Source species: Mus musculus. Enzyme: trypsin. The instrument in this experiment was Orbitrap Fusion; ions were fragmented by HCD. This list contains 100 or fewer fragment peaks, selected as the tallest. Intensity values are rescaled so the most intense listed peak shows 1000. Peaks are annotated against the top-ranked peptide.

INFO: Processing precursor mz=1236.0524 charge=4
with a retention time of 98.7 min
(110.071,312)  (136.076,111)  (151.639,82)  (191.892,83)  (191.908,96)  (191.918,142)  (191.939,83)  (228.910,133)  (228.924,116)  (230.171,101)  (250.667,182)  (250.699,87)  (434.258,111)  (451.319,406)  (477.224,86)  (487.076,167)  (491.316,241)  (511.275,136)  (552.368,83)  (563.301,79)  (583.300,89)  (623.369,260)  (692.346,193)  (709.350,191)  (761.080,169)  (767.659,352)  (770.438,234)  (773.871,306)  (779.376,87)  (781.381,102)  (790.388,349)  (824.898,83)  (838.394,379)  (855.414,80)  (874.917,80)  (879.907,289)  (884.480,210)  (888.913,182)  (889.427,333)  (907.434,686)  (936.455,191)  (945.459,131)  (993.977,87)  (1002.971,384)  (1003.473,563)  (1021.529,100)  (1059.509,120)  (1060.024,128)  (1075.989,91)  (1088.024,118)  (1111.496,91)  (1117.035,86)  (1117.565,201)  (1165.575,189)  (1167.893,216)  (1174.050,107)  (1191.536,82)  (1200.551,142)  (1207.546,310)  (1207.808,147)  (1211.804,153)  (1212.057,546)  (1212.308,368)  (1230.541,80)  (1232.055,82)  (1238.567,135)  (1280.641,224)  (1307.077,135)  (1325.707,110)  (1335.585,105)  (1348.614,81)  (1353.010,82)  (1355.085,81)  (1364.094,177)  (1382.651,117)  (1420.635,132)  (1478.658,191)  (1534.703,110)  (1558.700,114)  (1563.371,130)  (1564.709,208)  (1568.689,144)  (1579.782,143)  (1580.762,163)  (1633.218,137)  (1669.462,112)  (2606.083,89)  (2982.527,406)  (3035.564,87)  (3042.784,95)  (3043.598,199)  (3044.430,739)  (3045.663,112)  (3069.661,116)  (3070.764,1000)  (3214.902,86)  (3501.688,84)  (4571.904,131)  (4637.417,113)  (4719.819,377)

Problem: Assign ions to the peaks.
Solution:
y1: 451.319
y3: 623.369
y4: 770.438
y5: 884.480
y6 2+: 511.275
y8 2+: 583.300
y12: 1579.782
y12 2+: 790.388
b1: 434.258
b2: 563.301
b3: 692.346
b4: 779.376
b5: 907.434
b7: 1117.565
b8: 1280.641
b9 2+: 709.350
b10 2+: 773.871
b11 2+: 838.394
b12 2+: 888.913
b13 2+: 945.459
b14 2+: 1002.971
b15 2+: 1059.509
b16 2+: 1088.024
b18 2+: 1174.050
b19 2+: 1238.567
y12-H2O 2+: 781.381
b5-H2O: 889.427
b12-H2O 2+: 879.907
b13-H2O 2+: 936.455
immonium H: 110.071
immonium Y: 136.076
b14 2+ 13C: 1003.473

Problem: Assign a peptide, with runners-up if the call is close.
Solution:
* (+304.21)-EEESQPLYHEETIDLGGDEFAS(+79.97)EENEPTSEGSHNFGDK(+304.21) [very likely, 95%]